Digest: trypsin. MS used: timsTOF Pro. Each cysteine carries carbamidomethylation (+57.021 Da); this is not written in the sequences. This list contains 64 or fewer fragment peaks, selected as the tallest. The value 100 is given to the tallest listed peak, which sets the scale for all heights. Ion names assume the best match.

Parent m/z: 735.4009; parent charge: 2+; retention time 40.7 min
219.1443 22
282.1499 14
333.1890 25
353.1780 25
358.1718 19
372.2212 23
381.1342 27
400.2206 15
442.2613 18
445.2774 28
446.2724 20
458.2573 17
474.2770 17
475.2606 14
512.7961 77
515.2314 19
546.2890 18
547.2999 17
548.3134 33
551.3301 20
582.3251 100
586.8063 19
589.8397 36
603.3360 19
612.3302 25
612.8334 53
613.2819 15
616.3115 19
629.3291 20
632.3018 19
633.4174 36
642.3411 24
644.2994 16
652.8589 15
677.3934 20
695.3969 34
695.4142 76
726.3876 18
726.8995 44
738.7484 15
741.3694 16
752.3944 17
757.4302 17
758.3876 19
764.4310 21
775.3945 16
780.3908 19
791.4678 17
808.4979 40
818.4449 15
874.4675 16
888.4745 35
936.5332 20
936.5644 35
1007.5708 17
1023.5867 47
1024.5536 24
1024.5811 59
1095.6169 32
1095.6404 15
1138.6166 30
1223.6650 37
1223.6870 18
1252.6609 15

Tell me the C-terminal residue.
Lysine, written K.

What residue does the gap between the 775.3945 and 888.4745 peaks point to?
Spacing 113.0800 -> leucine or isoleucine (L/I), residue mass 113.0841.

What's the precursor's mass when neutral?
1468.787 Da, which is the difference m/z − 1.00728 multiplied by 2.

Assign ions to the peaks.
445.28,y4
582.33,y5
695.41,y6
808.50,y7
936.56,y8
1023.59,y9
1223.67,y11
612.33,y11 2+
775.39,b7
888.47,b8
1138.62,b10
1252.66,b11
791.47,y7-NH3
603.34,y11-H2O 2+
652.86,y12-H2O 2+
358.17,b3-H2O
644.30,b6-H2O
219.14,a2
442.26,internal-SQLL
1024.58,y9 isotope

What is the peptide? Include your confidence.
FVEASQLLHLNAK
Confidence: confident
Other contenders: nothing close

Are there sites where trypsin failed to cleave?
No site was missed.

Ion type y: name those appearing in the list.
y4, y5, y6, y7, y8, y9 and y11.